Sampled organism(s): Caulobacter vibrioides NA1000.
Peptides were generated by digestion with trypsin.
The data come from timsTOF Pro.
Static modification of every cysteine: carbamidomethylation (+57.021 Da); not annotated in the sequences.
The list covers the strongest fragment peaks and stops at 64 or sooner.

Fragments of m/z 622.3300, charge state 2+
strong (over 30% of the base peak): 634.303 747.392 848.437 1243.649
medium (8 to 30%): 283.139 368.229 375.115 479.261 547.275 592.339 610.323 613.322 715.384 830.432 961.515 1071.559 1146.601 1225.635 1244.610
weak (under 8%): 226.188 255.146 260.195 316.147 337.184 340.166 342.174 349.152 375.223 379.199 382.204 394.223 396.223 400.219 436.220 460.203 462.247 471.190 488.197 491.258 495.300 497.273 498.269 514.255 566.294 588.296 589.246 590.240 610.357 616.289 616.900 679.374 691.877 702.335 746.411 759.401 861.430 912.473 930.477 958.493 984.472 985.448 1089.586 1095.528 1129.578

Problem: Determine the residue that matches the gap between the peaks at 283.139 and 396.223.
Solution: That is a gap of 113.084, so it matches leucine or isoleucine (L/I) (residue mass 113.084).

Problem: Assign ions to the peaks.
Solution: 260.195: y2+ +LK; 375.223: y3+ +D; 547.275: y5+ +GD; 634.303: y6+ +S; 747.392: y7+ +I; 848.437: y8+ +T; 961.515: y9+ +L; 1089.586: y10+ +Q; 1146.601: y11+ +G; 283.139: b3+ +PGQ; 396.223: b4+ +L; 497.273: b5+ +T; 610.357: b6+ +I; 984.472: b10+; 616.289: y6-H2O+; 830.432: y8-H2O+; 1071.559: y10-H2O+; 1129.578: y11-NH3+; 379.199: b4-NH3+; 479.261: b5-H2O+; 592.339: b6-H2O+; 679.374: b7-H2O+; 255.146: a3+; 368.229: a4+; 613.322: precursor-H2O++; 1243.649: precursor+; 375.115: internal SGDD; 400.219: internal GQLT

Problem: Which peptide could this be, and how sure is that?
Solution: PGQLTISGDDLK, probability 99%

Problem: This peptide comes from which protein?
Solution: histidine kinase (CCNA_02637, A0A0H3CB45), residues 215 to 226.